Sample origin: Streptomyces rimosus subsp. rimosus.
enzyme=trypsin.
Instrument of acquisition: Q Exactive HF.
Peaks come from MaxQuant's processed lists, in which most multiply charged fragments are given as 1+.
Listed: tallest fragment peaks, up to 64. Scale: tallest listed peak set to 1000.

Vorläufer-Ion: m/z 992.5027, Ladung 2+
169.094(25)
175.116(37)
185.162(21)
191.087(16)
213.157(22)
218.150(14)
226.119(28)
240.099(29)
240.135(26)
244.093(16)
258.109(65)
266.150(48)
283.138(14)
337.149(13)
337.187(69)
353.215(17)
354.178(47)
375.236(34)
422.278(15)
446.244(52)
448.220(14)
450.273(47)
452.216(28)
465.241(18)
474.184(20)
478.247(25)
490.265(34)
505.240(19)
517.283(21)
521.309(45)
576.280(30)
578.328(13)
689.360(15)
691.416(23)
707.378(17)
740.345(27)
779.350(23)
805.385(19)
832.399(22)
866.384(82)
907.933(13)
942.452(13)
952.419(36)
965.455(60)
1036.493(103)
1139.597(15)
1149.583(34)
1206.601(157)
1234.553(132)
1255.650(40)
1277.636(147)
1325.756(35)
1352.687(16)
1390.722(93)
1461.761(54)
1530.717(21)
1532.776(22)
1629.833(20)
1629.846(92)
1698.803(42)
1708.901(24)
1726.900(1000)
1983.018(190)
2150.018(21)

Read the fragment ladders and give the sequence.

For precursor m/z 992.5027 and charge 2+: neutral mass 1982.991 Da.

The y ladder begins at 19.018 (water plus a proton) and is read from the C-terminus:
y? 375.236: +356.218 = a gap of unknown composition
y? 490.265: +115.029 = D
y? 779.350: +289.085 = perhaps C(+57.02) + E (order unknown)
y? 866.384: +87.034 = S
y? 965.455: +99.071 = V
y? 1036.493: +71.038 = A
y? 1149.583: +113.090 = L/I
y? 1206.601: +57.018 = G
y? 1277.636: +71.035 = A
y? 1390.722: +113.086 = L/I
y? 1461.761: +71.039 = A
y? 1629.846: +168.085 = perhaps A + P (order unknown)
y? 1726.900: +97.054 = P
How far from the last y ion to MH+? 257.10 = perhaps A + W, or C(+57.02) + P, or E + Q (order unknown)

b series, read from the N-terminus, beginning at a proton (1.007):
b2 258.109: +257.102 = perhaps A + W, or C(+57.02) + P, or E + Q (order unknown)
b4 452.216: +194.107 = tentatively P + P
b? 707.378: +255.162 = perhaps R + V (order unknown)

Given the precursor mass, the b ion at 452.216 and the y ion at 1629.846 break bonds that are 97.06 apart: P
Given the precursor mass, the b ion at 452.216 and the y ion at 1461.761 break bonds that are 71.03 apart: A

So far the sequence reads [257.102 Da]PPAALAGLAVS[289.085 Da]D[356.218 Da], with masses in place of the unread parts. Mass does not tell L from I, so L stands for either.

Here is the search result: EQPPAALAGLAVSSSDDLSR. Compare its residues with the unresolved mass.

EQ weighs 257.101, for the gap of 257.102.
SSD weighs 289.091, for the gap of 289.085.
LSR weighs 356.217, for the gap of 356.218.
Its calculated mass is 1982.991 Da, and the precursor gives 1982.991.

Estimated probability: 0.99
Assigned peaks:
mz,ion
1726.900,y18
1206.601,y12
1277.636,y13
1036.493,y10
1390.722,y14
1629.846,y17
866.384,y8
337.187,int PPAA
258.109,b2
965.455,y9
1461.761,y15
266.150,int PPA
450.273,int PPAAL
521.309,int PPAALA
1149.583,y11
375.236,y3
490.265,y4
576.280,b6-H2O
240.099,b2-H2O
452.216,b4
226.119,int QP
240.135,int PAA
1708.901,y18-H2O
779.350,y7
505.240,b5-H2O
707.378,b7
689.360,b7-H2O
337.149,b3-H2O